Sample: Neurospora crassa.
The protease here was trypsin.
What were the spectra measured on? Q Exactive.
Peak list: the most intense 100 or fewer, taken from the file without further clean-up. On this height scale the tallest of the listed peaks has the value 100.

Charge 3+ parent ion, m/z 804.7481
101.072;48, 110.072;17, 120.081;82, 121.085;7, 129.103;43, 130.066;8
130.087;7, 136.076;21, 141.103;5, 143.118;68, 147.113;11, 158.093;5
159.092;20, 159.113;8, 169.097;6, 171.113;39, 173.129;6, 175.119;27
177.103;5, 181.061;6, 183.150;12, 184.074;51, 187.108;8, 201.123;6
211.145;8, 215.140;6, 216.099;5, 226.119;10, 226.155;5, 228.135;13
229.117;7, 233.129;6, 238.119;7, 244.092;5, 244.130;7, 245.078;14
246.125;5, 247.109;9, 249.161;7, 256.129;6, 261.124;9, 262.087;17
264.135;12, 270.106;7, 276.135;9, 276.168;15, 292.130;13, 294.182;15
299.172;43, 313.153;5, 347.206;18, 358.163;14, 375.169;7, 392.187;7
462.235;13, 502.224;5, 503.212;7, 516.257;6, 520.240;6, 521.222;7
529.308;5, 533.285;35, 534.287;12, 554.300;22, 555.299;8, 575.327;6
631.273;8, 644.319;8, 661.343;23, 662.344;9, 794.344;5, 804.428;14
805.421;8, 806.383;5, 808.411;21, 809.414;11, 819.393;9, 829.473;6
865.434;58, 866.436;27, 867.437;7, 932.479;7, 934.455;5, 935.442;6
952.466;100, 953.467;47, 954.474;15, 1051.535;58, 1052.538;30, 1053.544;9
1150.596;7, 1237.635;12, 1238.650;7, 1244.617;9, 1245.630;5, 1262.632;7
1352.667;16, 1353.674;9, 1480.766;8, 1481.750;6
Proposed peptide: AVQYLN[+0.9840]EIKDSVVSGFQWATR (high)
Modified residues: deamidation on N6
Calculated monoisotopic mass: 2411.2121 Da
Error: +4.3 ppm
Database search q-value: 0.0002
Species: Neurospora crassa
Neutral mass: 2411.222 Da
Residues whose order the peaks leave open: A1-V2, N6-E7
Fragment matches:
101.072  imm(Q)
120.081  imm(F)
121.085  imm(F) M+1
136.076  imm(Y)
143.118  a2
158.093  y1-NH3
159.092  imm(W)
159.113  int. SV-CO
169.097  int. SV-H2O
171.113  b2
175.119  y1
187.108  int. SV
201.123  int. LN[+0.9840]-CO
228.135  int. VQ
229.117  int. LN[+0.9840]
244.130  int. KD
245.078  int. N[+0.9840]E
264.135  int. QY-CO
276.135  int. FQ
276.168  y2
292.130  int. QY
299.172  b3
347.206  y3
358.163  int. LN[+0.9840]E
462.235  b4
516.257  y4-NH3
520.240  int. QYLN[+0.9840]
521.222  int. YLN[+0.9840]E
533.285  y4
534.287  y4 M+1
575.327  b5
644.319  y5-NH3
661.343  y5
662.344  y5 M+1
808.411  y6
809.414  y6 M+1
819.393  b7
865.434  y7
866.436  y7 M+1
867.437  y7 M+2
932.479  b8
934.455  y8-H2O
935.442  y8-NH3
952.466  y8
953.467  y8 M+1
954.474  y8 M+2
1051.535  y9
1052.538  y9 M+1
1053.544  y9 M+2
1150.596  y10
1237.635  y11
1244.617  b11-H2O
1245.630  b11-H2O M+1
1262.632  b11
1352.667  y12
1353.674  y12 M+1
1480.766  y13